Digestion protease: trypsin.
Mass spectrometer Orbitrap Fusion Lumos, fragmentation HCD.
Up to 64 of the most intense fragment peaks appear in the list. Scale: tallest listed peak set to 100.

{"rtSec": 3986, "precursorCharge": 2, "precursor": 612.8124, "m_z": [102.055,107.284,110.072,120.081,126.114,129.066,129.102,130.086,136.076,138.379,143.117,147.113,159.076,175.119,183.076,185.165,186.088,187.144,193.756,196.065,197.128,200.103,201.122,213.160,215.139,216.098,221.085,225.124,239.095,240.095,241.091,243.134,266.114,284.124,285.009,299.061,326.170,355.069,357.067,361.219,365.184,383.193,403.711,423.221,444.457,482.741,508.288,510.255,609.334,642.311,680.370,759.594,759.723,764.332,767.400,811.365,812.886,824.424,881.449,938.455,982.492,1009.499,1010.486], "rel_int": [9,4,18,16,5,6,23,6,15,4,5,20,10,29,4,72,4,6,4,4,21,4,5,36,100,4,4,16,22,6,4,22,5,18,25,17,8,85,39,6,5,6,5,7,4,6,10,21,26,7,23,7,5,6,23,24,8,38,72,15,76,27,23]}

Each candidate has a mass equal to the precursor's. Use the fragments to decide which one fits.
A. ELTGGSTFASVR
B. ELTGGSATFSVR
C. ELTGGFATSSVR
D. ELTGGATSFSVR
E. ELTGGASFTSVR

B, peptide ELTGGSATFSVR. In terms of matched b and y ions, the counts are 8 for A, 10 for B, 7 for C, 8 for D and 8 for E.

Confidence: firm
Ions assigned: 102.06 is a1+ | 120.08 is imm(F) | 159.08 is int(TG) | 175.12 is y1+ | 215.14 is a2+ | 216.10 is int(TGG) | 225.12 is b2-H2O+ | 243.13 is b2+ | 326.17 is b3-H2O+ | 361.22 is y3+ | 383.19 is b4-H2O+ | 403.71 is y8-H2O++ | 482.74 is y10-H2O++ | 508.29 is y4+ | 609.33 is y5+ | 680.37 is y6+ | 767.40 is y7+ | 824.42 is y8+ | 881.45 is y9+ | 982.49 is y10+
Apparently also in the isolation window: VLANNSLSFEK, charge 2, m/z 611.33; its peaks: 147.11 is y1+ | 213.16 is b2+ | 423.22 is y3+ | 510.26 is y4+ | 938.46 is y8+ | 1009.50 is y9+